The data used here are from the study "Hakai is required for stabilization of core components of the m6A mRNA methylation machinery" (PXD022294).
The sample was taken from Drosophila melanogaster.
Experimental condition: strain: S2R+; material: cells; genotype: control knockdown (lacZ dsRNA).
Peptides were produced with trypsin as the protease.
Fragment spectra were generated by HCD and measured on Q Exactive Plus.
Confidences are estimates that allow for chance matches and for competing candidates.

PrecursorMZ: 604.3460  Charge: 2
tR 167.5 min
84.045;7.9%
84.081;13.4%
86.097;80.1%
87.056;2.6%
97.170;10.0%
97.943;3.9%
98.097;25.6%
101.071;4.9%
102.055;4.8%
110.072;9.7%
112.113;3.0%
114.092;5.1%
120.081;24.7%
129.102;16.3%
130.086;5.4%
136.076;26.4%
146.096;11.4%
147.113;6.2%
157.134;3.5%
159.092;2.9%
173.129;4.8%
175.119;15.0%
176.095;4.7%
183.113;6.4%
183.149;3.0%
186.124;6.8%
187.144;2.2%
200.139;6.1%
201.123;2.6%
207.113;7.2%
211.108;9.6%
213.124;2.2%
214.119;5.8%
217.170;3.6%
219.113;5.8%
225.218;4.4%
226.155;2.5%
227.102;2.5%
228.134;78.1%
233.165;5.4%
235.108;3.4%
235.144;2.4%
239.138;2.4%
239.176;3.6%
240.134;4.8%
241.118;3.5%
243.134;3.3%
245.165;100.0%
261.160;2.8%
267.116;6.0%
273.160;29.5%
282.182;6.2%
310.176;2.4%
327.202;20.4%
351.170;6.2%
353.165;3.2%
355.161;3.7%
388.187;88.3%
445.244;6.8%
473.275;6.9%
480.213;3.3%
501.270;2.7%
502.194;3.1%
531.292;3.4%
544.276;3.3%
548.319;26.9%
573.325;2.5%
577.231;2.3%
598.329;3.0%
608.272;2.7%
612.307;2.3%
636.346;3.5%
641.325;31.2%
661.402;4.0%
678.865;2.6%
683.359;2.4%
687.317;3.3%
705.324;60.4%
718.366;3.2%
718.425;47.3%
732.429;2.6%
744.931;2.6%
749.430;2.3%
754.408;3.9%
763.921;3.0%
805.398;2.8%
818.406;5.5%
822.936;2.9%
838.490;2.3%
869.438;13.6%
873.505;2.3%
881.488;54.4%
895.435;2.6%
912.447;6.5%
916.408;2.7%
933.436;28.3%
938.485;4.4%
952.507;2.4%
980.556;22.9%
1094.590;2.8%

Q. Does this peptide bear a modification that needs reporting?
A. Negative.

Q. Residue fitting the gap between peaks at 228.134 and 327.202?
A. A gap of 99.068 fits valine (V), residue mass 99.068.

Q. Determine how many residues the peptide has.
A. 10 residues in total.

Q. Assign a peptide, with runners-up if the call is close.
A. LNVYGLPYIR
ID confidence: near certain, 99%
Other possibilities: none

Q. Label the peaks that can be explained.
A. 86.097 = immonium L/I, 87.056 = immonium N, 136.076 = immonium Y, 175.119 = y1, 200.139 = a2, 211.108 = b2-NH3, 228.134 = b2, 310.176 = b3-NH3, 327.202 = b3, 531.292 = y4-NH3, 548.319 = y4, 661.402 = y5, 718.425 = y6, 881.488 = y7, 980.556 = y8, 1094.590 = y9